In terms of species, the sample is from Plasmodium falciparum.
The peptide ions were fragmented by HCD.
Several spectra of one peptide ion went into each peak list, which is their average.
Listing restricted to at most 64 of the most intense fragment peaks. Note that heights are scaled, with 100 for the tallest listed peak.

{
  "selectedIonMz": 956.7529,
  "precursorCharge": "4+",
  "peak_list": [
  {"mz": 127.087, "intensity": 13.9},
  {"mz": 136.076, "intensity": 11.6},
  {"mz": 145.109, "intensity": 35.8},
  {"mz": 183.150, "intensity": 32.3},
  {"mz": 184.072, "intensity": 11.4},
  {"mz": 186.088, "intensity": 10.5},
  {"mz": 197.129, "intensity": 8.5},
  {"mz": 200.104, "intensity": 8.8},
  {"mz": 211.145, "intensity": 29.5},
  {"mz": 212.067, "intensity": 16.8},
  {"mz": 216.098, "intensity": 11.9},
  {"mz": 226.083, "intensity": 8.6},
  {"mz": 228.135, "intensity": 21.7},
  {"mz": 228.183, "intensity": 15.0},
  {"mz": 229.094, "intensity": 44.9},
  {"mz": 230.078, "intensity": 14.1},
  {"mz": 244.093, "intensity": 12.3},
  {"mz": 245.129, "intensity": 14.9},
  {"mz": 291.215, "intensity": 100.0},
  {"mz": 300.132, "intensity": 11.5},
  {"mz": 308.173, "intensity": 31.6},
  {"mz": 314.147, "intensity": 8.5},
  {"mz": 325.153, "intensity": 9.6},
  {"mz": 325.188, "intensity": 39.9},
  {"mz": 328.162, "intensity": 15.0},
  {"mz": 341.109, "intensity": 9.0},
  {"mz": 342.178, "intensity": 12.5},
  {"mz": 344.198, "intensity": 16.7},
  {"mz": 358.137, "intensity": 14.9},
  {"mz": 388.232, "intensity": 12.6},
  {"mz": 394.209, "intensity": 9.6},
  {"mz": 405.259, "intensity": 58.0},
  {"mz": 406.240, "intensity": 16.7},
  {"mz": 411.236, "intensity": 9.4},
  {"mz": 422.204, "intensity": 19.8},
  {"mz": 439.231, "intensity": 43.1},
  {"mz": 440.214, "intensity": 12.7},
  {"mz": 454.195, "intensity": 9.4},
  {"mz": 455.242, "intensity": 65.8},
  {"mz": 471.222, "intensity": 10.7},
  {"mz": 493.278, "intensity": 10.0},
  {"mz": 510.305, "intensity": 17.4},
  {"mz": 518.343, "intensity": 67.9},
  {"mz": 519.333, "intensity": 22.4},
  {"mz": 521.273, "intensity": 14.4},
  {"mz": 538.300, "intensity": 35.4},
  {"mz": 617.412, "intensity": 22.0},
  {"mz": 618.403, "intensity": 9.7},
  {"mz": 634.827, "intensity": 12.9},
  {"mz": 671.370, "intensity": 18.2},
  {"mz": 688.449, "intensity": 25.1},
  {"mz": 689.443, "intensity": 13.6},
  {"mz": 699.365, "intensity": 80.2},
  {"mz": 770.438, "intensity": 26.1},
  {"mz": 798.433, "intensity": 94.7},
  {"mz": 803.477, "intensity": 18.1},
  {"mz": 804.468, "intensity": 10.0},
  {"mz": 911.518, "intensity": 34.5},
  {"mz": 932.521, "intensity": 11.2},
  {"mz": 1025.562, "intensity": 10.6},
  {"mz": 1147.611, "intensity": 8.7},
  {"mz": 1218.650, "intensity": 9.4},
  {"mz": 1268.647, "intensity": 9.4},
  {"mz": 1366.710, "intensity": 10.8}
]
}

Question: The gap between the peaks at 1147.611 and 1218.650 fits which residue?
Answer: Delta = 71.039; match: alanine (A) (residue mass 71.037).

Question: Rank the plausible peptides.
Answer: (+144.10)-YFPFVINNELNNAQIPLNNVFANTEDAVLNK(+144.10), 99%

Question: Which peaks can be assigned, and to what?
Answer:
y1 +K(+144.10): 291.215
y2 +N: 405.259
y3 +L: 518.343
y4 +V: 617.412
y5 +A: 688.449
y6 +D: 803.477
y7 +E: 932.521
y9 +NT: 1147.611
y10 +A: 1218.650
b1 +(+144.10)-Y: 308.173
b2 +F: 455.242
b4 +PF: 699.365
b5 +V: 798.433
b6 +I: 911.518
b7 +N: 1025.562
b9 +NE: 1268.647
y2-NH3: 388.232
a4: 671.370
a5: 770.438
int IP-CO: 183.150
int NA: 186.088
int AQ: 200.104
int IP: 211.145
int NT: 216.098
int NE-H2O: 226.083
int IN: 228.135
int NN: 229.094
int NE: 244.093
int FP: 245.129
int NNA: 300.132
int NAQ: 314.147
int PLN: 325.188
int NNV: 328.162
int INN: 342.178
int PFV: 344.198
int NNE: 358.137
int PLNN: 439.231
int INNE: 471.222
int PLNNV: 538.300
Y immonium: 136.076
intact tag: 145.109
y5 iso1: 689.443
y6 iso1: 804.468

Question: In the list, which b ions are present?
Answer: b1, b2, b4, b5, b6, b7 and b9.

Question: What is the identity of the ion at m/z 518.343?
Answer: m/z 518.343 is labelled y3, which refers to the last 3 residues (LNK), charge 1+.